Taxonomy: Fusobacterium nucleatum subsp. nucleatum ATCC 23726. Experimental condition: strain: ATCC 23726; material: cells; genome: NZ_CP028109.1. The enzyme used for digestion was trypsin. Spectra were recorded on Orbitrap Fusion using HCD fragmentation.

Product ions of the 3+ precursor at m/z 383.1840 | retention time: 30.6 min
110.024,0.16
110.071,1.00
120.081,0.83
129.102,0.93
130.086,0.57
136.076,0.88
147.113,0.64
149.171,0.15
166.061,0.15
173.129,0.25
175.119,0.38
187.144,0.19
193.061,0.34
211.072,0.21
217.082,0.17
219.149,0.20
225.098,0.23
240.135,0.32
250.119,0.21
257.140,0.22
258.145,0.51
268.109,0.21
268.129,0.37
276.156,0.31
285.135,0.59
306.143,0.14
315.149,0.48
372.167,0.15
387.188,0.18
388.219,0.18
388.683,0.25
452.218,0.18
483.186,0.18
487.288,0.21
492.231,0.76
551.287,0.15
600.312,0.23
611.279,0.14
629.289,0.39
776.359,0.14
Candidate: NGTVFHSEEK - near certain, 99%
Modified residues: none; Precursor mass error: -0.3 ppm; Share of listed intensity explained: 64%; Cleavages seen: 5 of 9; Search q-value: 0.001; Protein's organism: Fusobacterium nucleatum; Measured neutral mass: 1146.530 Da
Peak identities:
imm(H): 110.071
imm(F): 120.081
y1-H2O: 129.102
y1-NH3: 130.086
y1: 147.113
int. SE: 217.082
int. HS: 225.098
int. FH-CO: 257.140
y2-H2O: 258.145
y2: 276.156
int. FH: 285.135
y5-H2O^2+: 306.143
y5^2+: 315.149
int. FHS: 372.167
y3-H2O: 387.188
y6^2+: 388.683
int. HSEE: 483.186
y4: 492.231
y5-H2O: 611.279
y5: 629.289
y6: 776.359